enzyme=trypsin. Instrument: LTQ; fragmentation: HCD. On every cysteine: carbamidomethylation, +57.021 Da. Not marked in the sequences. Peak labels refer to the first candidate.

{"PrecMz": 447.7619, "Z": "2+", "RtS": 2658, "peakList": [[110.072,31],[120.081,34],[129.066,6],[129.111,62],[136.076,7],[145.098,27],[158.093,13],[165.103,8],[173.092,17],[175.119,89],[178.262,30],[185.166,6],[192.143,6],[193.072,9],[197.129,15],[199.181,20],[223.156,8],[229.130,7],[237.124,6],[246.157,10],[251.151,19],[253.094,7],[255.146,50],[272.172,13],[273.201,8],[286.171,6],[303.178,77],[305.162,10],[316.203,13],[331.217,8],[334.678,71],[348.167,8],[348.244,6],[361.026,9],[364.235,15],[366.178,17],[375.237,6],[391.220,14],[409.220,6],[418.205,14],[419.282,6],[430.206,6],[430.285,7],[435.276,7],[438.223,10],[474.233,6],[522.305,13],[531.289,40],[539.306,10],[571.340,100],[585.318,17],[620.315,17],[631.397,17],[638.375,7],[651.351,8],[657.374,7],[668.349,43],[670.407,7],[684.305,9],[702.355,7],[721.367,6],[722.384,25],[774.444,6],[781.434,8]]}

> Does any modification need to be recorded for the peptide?
The answer is no.

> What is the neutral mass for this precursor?
893.509 Da, the result of (m/z minus 1.00728) times 2.

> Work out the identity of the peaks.
m/z 175.119: y1
m/z 303.178: y2
m/z 334.678: y5++
m/z 668.349: y5
m/z 531.289: y4
m/z 110.072: imm. H
m/z 199.181: a2
m/z 366.178: internal-HLD
m/z 364.235: b3
m/z 418.205: y3
m/z 391.220: y6++
m/z 158.093: y1-NH3
m/z 781.434: y6

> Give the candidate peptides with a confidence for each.
1) ILHLDQR: confident
Likely also present: TAAEIYAR/2 at m/z 447.74, with b2 173.092, y2 246.157, y3 409.220, y4 522.305, y5 651.351, y6 722.384